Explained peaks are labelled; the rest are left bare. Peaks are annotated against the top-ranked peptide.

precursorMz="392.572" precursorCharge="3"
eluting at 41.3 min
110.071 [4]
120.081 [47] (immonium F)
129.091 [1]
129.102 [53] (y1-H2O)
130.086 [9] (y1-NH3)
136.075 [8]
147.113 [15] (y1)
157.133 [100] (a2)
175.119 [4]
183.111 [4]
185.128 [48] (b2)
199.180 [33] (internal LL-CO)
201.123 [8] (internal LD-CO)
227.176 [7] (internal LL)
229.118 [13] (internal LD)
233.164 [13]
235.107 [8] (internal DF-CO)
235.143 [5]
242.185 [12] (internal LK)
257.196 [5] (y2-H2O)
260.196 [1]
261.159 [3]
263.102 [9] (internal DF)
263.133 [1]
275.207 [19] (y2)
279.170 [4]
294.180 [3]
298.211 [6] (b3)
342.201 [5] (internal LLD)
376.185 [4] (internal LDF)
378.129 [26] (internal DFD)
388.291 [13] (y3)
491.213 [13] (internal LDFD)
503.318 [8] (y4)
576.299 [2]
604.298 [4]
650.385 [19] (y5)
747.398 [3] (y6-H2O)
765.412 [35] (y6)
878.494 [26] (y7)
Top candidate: IALLDFDLKK
Reliability: 0.99
Modifications: none
Calculated mass: 1174.6962 Da
Explained intensity: 90%
Bond coverage: 8 of 9
Neutral mass: 1174.694 Da
Residues the ladder does not order: I1-A2

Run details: Organism of origin: Prorocentrum donghaiense. Sample details: material: cells (field phytoplankton); setting: coastal sea, dinoflagellate bloom area; extract: tryptic peptides, high-pH reversed-phase fraction. Digested with trypsin. Setup: Q Exactive HF, HCD.